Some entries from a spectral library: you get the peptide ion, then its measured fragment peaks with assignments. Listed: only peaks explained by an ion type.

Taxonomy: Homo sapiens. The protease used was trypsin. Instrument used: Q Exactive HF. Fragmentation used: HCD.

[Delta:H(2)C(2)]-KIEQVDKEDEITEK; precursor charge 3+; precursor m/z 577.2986
```text
(127.123,34) a1
(129.102,100) y1-18
(130.086,36) y1-17
(147.112,53) y1
(155.118,41) b1
(187.144,5) internal-IT-28
(197.128,8) internal-IT-18
(215.139,8) internal-IT
(227.066,5) internal-ED-18
(231.097,5) internal-TE
(240.098,7) internal-EQ-18
(240.207,5) a2
(243.134,8) internal-IE
(244.129,11) internal-DK
(245.077,8) internal-ED
(258.108,8) internal-EQ
(258.144,25) y2-18
(268.202,7) b2
(276.155,11) y2
(374.118,8) internal-EDE
(377.201,19) y3
(380.217,8) b3-17
(397.243,8) b3
(497.305,7) a4
(508.275,29) b4-17
(525.302,13) b4
(556.286,8) b9^2
(596.375,6) a5
(601.316,6) y5-18
(607.347,7) b5-17
(619.327,6) y5
(624.371,6) b5
(722.373,9) b6-17
(734.355,10) y6
(739.395,19) b6
(863.399,15) y7
(991.492,5) y8
```
Match confidence: strong, 90%